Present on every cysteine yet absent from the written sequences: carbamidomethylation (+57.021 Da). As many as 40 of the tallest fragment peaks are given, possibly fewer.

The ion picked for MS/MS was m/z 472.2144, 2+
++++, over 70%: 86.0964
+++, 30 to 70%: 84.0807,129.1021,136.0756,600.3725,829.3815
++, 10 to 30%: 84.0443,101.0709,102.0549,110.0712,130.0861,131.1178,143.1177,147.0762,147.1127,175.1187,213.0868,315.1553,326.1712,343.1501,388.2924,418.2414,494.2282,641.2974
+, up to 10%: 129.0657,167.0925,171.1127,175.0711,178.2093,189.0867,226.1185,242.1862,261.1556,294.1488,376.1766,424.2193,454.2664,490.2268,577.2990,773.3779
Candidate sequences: none found
Measured neutral mass: 942.414 Da

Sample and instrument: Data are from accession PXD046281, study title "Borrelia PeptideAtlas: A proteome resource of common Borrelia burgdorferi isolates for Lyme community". The sample was prepared from Borreliella burgdorferi.